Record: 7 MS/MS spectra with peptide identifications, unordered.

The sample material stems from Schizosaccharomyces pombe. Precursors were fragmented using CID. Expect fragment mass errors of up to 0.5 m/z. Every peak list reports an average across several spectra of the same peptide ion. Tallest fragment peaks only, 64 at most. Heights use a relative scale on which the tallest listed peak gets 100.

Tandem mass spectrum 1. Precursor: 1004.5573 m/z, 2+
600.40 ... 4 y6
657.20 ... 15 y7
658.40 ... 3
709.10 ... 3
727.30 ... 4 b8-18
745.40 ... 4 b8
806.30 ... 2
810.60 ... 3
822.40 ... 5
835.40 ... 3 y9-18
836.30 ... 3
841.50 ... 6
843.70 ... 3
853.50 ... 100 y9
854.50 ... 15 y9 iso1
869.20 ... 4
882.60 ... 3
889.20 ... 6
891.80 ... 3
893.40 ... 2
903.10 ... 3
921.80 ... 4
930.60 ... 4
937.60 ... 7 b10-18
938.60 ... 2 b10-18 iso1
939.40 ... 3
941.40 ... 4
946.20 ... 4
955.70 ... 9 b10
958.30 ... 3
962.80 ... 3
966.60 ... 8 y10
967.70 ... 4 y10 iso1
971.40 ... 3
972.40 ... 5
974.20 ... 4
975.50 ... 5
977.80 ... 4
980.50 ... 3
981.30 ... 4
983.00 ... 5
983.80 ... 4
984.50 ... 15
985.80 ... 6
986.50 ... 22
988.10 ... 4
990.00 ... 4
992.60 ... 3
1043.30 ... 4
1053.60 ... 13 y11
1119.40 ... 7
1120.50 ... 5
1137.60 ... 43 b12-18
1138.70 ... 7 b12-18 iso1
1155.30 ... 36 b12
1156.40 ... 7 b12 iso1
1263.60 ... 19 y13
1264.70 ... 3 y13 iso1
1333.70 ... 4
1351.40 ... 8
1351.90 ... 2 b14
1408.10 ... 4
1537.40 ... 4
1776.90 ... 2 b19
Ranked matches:
* TAVIDTGSPISIPVGPGTLGR [0.99]

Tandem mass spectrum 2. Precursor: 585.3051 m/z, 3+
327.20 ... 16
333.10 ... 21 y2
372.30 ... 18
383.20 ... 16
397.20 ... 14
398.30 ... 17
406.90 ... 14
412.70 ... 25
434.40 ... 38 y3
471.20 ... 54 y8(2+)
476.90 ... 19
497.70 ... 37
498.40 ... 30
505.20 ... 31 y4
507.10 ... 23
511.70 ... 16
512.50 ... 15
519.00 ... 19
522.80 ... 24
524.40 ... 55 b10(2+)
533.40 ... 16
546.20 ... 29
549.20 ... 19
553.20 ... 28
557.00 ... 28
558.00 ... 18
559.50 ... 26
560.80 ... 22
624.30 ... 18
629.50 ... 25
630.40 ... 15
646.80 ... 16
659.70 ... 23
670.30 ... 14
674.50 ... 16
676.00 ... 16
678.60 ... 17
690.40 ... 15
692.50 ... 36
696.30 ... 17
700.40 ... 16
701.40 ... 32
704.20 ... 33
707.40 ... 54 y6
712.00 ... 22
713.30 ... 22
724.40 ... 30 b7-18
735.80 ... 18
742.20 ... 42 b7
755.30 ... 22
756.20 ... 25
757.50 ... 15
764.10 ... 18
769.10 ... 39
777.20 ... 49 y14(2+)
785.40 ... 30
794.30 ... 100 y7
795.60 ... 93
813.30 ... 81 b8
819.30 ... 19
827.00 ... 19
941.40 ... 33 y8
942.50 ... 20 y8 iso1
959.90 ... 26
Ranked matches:
* VTEVSLLAFSDSATWK [0.99]

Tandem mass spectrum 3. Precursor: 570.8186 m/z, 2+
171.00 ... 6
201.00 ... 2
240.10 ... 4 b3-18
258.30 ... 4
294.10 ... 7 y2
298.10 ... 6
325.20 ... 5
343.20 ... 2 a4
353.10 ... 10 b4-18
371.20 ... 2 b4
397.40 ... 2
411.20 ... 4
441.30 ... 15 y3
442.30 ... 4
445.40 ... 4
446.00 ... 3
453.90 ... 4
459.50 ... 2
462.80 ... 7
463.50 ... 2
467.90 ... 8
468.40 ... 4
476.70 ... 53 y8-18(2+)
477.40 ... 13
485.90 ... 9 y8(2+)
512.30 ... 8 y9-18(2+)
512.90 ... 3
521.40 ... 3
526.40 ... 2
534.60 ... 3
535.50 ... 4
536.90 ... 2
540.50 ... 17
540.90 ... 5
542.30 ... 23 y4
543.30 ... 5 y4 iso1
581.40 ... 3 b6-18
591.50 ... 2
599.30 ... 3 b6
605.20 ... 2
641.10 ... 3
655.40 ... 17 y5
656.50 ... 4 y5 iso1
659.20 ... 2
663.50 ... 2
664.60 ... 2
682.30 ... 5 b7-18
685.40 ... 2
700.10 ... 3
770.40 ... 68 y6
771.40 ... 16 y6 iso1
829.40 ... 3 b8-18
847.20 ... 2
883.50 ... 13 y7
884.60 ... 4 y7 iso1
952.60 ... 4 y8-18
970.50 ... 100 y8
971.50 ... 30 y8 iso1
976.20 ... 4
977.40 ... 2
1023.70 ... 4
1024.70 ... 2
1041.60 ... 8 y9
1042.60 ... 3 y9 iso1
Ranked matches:
* VASIDITFFK [0.99]

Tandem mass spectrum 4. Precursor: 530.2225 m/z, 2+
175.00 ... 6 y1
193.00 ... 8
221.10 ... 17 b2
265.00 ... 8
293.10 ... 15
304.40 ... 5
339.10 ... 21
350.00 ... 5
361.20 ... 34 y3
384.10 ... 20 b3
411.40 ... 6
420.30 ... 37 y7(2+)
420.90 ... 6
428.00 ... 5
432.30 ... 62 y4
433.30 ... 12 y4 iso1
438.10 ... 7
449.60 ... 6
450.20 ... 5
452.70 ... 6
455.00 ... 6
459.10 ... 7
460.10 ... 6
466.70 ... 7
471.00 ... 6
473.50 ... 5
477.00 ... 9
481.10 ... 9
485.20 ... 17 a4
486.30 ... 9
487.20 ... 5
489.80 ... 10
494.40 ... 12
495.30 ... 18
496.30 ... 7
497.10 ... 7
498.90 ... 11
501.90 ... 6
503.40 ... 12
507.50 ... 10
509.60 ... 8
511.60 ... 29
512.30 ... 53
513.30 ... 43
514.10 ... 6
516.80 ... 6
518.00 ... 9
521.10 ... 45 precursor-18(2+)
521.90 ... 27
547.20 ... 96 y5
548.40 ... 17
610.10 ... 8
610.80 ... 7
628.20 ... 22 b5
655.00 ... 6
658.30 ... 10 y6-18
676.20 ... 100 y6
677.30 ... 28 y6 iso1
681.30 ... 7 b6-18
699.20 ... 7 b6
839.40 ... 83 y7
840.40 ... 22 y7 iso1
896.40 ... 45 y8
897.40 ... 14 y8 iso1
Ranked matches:
* YGYEDAGER [0.99]

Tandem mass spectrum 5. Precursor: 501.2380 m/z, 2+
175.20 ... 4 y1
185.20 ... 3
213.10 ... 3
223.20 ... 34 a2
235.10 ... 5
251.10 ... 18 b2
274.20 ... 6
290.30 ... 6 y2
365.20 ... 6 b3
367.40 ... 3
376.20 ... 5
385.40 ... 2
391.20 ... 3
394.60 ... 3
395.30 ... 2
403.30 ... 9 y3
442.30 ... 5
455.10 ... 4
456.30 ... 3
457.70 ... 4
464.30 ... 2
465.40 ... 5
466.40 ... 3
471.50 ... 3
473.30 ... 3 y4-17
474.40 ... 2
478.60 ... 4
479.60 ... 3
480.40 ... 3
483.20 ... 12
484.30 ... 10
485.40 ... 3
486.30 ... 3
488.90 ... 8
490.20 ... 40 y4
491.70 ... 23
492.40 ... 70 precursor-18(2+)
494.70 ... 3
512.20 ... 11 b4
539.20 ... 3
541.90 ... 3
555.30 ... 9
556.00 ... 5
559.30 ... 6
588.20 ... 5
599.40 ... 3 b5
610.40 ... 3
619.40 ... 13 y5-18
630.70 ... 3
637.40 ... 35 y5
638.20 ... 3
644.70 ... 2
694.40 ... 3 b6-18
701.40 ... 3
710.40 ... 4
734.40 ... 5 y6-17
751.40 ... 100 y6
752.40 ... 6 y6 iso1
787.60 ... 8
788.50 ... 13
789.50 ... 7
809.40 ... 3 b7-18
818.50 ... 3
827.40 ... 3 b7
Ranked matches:
* SYNFSLDR [0.99]

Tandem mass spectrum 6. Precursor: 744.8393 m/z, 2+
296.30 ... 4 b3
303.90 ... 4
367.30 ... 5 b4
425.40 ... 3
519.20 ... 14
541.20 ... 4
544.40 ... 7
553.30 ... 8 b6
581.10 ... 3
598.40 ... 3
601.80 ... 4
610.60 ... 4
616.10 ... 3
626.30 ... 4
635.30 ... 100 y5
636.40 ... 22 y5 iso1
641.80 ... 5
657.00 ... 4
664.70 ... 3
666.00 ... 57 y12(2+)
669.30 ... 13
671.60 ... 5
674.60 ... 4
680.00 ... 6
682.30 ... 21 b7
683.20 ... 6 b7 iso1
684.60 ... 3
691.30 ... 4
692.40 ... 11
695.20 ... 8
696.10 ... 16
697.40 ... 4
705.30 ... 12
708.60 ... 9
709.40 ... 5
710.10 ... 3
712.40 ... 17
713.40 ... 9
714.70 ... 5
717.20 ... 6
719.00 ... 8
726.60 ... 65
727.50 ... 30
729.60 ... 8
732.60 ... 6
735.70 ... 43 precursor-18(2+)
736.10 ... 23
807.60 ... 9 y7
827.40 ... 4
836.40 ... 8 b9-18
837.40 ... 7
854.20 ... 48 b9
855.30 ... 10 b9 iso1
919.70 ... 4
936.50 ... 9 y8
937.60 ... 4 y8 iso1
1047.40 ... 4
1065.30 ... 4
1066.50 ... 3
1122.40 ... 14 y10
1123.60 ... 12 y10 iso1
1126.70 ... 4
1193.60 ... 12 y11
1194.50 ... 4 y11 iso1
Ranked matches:
* TGHAGEEGDPSYIR [0.99]

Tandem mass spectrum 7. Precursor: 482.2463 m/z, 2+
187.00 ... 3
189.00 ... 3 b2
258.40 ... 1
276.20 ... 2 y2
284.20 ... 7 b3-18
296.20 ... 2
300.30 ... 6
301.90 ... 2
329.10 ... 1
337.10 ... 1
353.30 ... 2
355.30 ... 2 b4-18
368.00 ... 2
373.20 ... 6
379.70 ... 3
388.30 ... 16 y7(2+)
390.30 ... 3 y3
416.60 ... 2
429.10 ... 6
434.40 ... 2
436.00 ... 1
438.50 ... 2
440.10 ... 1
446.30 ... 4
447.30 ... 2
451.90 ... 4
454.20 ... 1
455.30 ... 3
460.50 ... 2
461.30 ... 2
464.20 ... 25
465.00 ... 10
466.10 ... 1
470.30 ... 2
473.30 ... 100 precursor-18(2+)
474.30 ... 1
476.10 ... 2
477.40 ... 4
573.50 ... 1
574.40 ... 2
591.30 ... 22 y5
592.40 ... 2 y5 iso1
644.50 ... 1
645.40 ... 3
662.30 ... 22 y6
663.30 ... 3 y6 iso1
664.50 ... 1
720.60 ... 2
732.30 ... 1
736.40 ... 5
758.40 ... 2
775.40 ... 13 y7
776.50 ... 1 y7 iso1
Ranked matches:
* STLANSNTR [0.99]